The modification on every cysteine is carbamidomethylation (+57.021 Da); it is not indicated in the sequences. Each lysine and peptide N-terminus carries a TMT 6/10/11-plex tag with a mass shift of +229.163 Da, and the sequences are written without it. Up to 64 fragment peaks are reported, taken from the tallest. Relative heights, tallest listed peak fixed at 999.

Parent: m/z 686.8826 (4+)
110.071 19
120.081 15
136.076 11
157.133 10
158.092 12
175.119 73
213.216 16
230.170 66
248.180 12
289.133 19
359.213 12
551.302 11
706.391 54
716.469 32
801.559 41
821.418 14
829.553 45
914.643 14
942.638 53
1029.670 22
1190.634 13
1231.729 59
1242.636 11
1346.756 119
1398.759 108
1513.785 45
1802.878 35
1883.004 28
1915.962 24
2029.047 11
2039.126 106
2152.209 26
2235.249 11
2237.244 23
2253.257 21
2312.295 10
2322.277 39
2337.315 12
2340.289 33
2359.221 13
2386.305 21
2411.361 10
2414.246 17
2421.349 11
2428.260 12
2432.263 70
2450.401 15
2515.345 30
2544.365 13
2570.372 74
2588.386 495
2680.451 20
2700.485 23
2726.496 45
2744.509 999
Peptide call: EKILSSDDYGKDLTSVMR
Chance of being right: 0.99
Chemical formula: C111[13C]12H205N26[15N]3O38S
Intensity explained: 68%
Backbone bonds with an ion: 13 of 17
Protein match: Spectrin beta chain, non-erythrocytic 1 (SPTBN1, Q01082)
Species: Homo sapiens
Neutral mass: 2743.501 Da
Residues whose order the peaks leave open: S6-D7, Y9-K11, V16-M17
Peak assignments:
110.071 19 none
120.081 15 none
136.076 11 immonium Y
157.133 10 none
158.092 12 y1-NH3
175.119 73 y1
213.216 16 none
230.170 66 cleaved tag
248.180 12 none
289.133 19 y2-NH3
359.213 12 b1
551.302 11 none
706.391 54 y6
716.469 32 b2
801.559 41 a3
821.418 14 y7
829.553 45 b3
914.643 14 a4
942.638 53 b4
1029.670 22 b5
1190.634 13 none
1231.729 59 b7
1242.636 11 none
1346.756 119 b8
1398.759 108 y10
1513.785 45 y11
1802.878 35 y14
1883.004 28 none
1915.962 24 y15
2029.047 11 y16
2039.126 106 b12
2152.209 26 b13
2235.249 11 b14-H2O
2237.244 23 none
2253.257 21 b14
2312.295 10 a15
2322.277 39 b15-H2O
2337.315 12 none
2340.289 33 b15
2359.221 13 none
2386.305 21 y17
2411.361 10 none
2414.246 17 none
2421.349 11 b16-H2O
2428.260 12 none
2432.263 70 none
2450.401 15 none
2515.345 30 none
2544.365 13 none
2570.372 74 none
2588.386 495 none
2680.451 20 none
2700.485 23 none
2726.496 45 none
2744.509 999 precursor

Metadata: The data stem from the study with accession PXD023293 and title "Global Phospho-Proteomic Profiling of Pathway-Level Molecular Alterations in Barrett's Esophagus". The sample material stems from Homo sapiens. Recorded for this sample: material: esophageal biopsy; multiplexed: Barrett's esophagus, paired adjacent normal and non-Barrett's control biopsies. Proteins were cut into peptides with trypsin. Source instrument: Q Exactive HF-X. These are deconvoluted peaks, so an ion of higher charge, the precursor included, can appear at its 1+ m/z.